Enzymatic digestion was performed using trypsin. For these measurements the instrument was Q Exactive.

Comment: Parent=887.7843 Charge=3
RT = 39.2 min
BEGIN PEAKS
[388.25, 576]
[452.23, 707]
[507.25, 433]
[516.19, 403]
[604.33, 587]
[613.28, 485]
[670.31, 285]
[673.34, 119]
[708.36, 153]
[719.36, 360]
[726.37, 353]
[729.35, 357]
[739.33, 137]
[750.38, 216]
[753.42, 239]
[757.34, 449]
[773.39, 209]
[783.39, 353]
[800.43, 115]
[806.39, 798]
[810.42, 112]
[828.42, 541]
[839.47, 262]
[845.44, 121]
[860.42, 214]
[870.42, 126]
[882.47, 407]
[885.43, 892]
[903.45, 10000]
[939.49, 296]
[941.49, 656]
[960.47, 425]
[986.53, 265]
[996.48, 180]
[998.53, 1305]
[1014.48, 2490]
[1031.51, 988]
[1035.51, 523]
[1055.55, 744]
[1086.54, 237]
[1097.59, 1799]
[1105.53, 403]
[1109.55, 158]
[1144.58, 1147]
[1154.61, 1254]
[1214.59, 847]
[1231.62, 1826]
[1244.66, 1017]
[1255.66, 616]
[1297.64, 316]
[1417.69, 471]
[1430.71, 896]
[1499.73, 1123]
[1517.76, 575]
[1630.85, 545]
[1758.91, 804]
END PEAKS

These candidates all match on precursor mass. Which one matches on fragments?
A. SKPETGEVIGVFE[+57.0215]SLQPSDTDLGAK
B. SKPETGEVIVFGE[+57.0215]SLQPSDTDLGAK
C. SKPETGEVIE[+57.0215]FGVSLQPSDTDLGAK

A; SKPETGEVIGVFE[+57.0215]SLQPSDTDLGAK. Per candidate, the matched b and y ions number 20 for A, 18 for B and 16 for C.

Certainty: strong
Annotation:
ion	m/z
y(4)	388.25
y(9) 2+	452.23
y(10)-H2O 2+	507.25
y(6)	604.33
y(7)	719.36
b(7)	729.35
b(14)-H2O 2+	750.38
y(8)	806.39
b(8)	828.42
y(9)-H2O	885.43
y(9)	903.45
b(9)	941.49
b(10)	998.53
y(10)-NH3	1014.48
y(10)	1031.51
b(11)	1097.59
y(11)	1144.58
y(12)-NH3	1214.59
y(12)	1231.62
b(12)	1244.66
y(13)	1417.69
b(13)	1430.71
b(14)-H2O	1499.73
b(14)	1517.76
b(15)	1630.85
b(16)	1758.91